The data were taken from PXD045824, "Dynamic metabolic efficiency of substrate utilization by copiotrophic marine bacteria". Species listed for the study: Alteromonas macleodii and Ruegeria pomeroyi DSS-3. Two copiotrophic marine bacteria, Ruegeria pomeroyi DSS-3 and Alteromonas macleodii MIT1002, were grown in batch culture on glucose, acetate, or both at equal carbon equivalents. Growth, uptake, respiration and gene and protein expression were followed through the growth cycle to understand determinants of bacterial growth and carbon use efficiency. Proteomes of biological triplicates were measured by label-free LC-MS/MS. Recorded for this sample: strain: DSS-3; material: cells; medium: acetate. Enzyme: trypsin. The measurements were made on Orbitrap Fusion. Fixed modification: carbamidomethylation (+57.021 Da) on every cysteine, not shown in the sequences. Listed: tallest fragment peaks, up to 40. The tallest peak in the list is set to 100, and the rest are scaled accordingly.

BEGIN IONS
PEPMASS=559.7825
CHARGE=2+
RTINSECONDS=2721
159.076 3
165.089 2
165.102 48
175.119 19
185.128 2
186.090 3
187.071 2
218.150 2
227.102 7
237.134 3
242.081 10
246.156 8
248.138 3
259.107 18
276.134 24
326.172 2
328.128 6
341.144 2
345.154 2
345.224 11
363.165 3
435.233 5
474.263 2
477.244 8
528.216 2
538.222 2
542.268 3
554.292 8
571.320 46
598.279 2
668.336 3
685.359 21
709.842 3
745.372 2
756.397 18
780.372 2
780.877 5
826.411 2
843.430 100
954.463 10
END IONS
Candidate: FQSANPEVAR, probability 99%
Calculated mass: 1117.5516 Da | Intensity explained: 75% | From protein: Sulfotransferase family protein (SPO2648, Q5LQ48) | Location: 39-48 | Measured neutral mass: 1117.550 Da
Peak labels: 159.076: SA internal, 175.119: y1, 227.102: PE internal, 246.156: y2, 248.138: a2, 259.107: b2-NH3, 276.134: b2, 326.172: PEV internal, 341.144: NPE internal, 345.154: b3-H2O, 345.224: y3, 363.165: b3, 474.263: y4, 477.244: y9-H2O^2, 554.292: y5-NH3, 571.320: y5, 668.336: y6-NH3, 685.359: y6, 756.397: y7, 826.411: y8-NH3, 843.430: y8, 954.463: y9-NH3